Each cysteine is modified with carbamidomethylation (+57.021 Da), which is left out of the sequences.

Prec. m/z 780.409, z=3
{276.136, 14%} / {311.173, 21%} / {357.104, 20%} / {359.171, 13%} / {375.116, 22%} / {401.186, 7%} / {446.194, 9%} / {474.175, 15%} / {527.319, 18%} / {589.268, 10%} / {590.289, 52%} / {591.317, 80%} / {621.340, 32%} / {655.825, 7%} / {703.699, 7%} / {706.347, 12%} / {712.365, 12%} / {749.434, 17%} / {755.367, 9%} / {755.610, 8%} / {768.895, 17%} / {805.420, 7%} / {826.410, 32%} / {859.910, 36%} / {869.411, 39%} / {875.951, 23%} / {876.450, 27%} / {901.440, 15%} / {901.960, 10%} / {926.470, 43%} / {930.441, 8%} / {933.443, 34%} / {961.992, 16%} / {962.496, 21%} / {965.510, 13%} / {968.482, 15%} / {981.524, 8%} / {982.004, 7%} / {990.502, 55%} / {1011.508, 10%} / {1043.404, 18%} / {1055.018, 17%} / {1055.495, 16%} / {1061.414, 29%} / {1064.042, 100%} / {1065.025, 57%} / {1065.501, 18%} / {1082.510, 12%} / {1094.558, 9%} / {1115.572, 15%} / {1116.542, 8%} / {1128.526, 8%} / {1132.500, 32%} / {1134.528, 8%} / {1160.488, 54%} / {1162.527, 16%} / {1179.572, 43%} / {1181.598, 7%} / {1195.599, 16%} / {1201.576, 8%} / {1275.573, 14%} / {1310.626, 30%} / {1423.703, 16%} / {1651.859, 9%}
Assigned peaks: y5 (621.340); y5²⁺ (311.173); y6 (749.434); y8 (965.510); y9 (1094.558); y10 (1195.599); y11 (1310.626); y11²⁺ (655.825); y12 (1423.703); y12²⁺ (712.365); y13²⁺ (768.895); y14²⁺ (826.410); y15²⁺ (875.951); y16²⁺ (926.470); y17²⁺ (961.992); y18²⁺ (990.502); y19²⁺ (1064.042); y18-NH3²⁺ (982.004); y19-H2O²⁺ (1055.018); internal FGA (276.136); y15²⁺ M+1 (876.450); y17²⁺ M+1 (962.496)
Putative IDs:
#1 VIFGATVDLLDTETDKPVSYR, 99%
Molecular formula: C105H167N25O35
Calculated mass: 2338.2056 Da
Share of listed intensity explained: 39%
Cleavages seen: 14 of 20
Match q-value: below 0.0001
From protein: Transcription elongation factor GreA (greA, Q1D6X1)
Protein positions: 89-109
Neutral mass: 2338.205 Da

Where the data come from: Organism of origin: Myxococcus xanthus DK 1622. Conditions of this sample: strain: DK1622 background; material: cells. Protease for the digest: trypsin. Peptides were fragmented with HCD and the spectra were recorded on Orbitrap Exploris 480.